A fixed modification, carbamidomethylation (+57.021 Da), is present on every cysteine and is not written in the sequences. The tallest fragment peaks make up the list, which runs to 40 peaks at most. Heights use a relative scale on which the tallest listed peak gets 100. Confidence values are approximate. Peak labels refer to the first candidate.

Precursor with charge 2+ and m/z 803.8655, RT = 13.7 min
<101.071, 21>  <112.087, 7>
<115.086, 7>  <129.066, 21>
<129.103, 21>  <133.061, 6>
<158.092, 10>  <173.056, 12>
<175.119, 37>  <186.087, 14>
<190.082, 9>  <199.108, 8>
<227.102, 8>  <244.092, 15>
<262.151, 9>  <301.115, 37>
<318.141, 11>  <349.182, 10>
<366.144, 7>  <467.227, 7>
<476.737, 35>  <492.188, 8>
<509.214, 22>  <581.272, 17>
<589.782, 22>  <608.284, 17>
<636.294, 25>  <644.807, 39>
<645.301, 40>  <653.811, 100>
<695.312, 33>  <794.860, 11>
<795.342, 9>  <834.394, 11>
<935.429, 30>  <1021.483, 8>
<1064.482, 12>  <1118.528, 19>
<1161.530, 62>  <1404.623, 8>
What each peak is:
- 653.811: y11^2
- 1161.530: y10-NH3
- 645.301: y11-NH3^2
- 644.807: y11-H2O^2
- 175.119: y1
- 301.115: b4
- 476.737: y8^2
- 695.312: y6
- 935.429: y8-NH3
- 509.214: y4
- 589.782: y10^2
- 101.071: a2
- 129.066: b2
- 608.284: y5
- 581.272: y10-NH3^2
- 244.092: internal DQ
- 186.087: b3
- 173.056: internal GD
- 1064.482: y9-NH3
- 794.860: prec-H2O^2
- 834.394: y7-NH3
- 158.092: a3
- 349.182: y3
- 262.151: y2
- 227.102: internal PE
- 199.108: internal PE-CO
- 1404.623: y12-NH3
- 492.188: y4-NH3
- 112.087: immonium R-NH3
ID: GAGDQPETRSVCSSR, almost certain, 99%
Mods: only the fixed ones
Formula: C61H103N23O26S
Share of listed intensity explained: 84%
Precursor neutral mass: 1605.716 Da
Residues whose order the peaks leave open: G1-A2, P6-E7, T8-R9

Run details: Sample conditions: run type: standard. Fragmentation | HCD. These are synthetic peptides, not a digest.